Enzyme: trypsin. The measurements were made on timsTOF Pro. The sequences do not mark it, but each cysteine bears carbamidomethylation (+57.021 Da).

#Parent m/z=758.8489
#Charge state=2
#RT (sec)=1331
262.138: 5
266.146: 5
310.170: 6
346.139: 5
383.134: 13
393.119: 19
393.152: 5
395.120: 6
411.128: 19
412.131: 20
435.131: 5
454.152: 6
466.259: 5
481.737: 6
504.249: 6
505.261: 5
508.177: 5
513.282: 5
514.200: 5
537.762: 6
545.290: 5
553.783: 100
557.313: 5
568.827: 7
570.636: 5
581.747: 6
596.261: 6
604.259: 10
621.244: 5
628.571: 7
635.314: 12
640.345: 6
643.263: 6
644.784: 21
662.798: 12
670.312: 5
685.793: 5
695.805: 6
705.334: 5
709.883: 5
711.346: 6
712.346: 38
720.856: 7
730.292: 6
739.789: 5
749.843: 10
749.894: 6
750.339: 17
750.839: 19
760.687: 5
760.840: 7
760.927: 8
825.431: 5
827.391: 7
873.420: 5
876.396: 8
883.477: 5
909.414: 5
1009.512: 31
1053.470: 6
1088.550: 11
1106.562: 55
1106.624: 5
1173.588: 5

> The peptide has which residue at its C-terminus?
Lysine, symbol K.

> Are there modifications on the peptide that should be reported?
No, nothing to report.

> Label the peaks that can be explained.
310.17 = y2, 504.25 = y4, 712.35 = y6, 825.43 = y7, 1009.51 = y9, 505.26 = y9++, 1106.56 = y10, 553.78 = y10++, 635.31 = y11++, 411.13 = b3, 508.18 = b4, 876.40 = b8, 604.26 = b11++, 685.79 = b12++, 1088.55 = y10-H2O, 670.31 = y12-NH3++, 393.12 = b3-H2O, 383.13 = a3, 749.84 = precursor-H2O++, 750.34 = precursor-NH3++, 466.26 = internal PPSIA, 750.84 = precursor-NH3++ isotope

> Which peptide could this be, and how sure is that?
CSYPPSIAHGHYK
Estimated confidence: 99%
Runners-up: -

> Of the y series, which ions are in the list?
y2, y4, y6, y7, y9, y10 and y11.